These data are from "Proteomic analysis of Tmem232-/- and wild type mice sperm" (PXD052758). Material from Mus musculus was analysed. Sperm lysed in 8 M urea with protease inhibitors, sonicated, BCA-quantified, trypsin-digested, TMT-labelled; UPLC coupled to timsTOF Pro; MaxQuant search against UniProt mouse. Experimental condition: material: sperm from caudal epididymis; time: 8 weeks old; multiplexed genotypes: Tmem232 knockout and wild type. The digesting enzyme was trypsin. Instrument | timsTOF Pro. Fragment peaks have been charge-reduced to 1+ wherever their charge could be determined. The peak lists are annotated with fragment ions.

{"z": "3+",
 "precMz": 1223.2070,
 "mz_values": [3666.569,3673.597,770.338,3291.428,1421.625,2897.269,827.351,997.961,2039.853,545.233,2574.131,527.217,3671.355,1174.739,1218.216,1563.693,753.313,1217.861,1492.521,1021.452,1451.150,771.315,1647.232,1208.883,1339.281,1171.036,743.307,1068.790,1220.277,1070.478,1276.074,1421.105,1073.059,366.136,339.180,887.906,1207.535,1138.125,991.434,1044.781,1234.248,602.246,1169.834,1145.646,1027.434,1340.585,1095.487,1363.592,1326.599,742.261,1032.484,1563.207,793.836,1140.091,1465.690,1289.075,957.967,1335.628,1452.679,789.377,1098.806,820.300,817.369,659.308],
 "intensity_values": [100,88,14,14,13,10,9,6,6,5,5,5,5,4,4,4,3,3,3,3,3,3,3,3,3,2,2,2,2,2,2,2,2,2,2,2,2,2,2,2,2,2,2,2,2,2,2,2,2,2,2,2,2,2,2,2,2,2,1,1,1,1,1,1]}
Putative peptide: no peptide assigned
Neutral mass: 3666.599 Da